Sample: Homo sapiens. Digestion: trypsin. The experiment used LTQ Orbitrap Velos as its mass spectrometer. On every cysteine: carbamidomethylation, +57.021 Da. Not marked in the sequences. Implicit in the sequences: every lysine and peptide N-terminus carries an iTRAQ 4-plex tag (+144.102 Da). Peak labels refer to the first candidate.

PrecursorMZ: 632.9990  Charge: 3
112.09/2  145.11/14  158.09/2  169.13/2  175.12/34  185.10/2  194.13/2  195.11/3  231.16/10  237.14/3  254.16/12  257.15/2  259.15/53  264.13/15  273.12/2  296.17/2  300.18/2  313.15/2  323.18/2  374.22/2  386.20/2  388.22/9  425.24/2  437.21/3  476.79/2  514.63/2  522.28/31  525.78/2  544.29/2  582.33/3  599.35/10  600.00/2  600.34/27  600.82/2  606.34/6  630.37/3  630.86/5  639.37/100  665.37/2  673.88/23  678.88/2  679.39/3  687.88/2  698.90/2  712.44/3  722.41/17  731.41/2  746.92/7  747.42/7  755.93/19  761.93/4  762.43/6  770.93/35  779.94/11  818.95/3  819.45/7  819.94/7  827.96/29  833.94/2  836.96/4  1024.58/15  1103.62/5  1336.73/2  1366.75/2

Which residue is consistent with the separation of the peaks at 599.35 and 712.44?
The spacing comes out at 113.09. That corresponds to leucine or isoleucine (L/I), residue mass 113.08.

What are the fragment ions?
112.09 Imm-R-NH3, 145.11 cleaved tag, 158.09 y1-NH3, 175.12 y1, 195.11 int PP, 231.16 a1, 254.16 int PR, 259.15 b1, 273.12 y2-NH3, 300.18 y5(2+), 313.15 int PSQ, 386.20 y3-NH3, 388.22 b6-H3PO4(2+), 425.24 int PVLD, 437.21 b6(2+), 522.28 b4-H3PO4, 544.29 b9-H3PO4(2+), 582.33 y5-NH3, 599.35 y5, 600.34 parent-H3PO4(3+), 630.37 y11-H2O(2+), 630.86 y11-NH3(2+), 639.37 y11(2+), 673.88 y12-H3PO4(2+), 679.39 int PRPSQL, 698.90 b12-H3PO4(2+), 712.44 y6, 722.41 y13-H3PO4(2+), 770.93 y14-H3PO4(2+), 1024.58 y9

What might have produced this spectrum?
- NPPS(+79.97)PRPSQLPVLDR | very high

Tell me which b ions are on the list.
b1 and b6.

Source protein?
Helicase SRCAP (SRCAP, Q6ZRS2), residues 3013 to 3027.

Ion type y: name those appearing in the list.
y1, y5, y6, y9 and y11.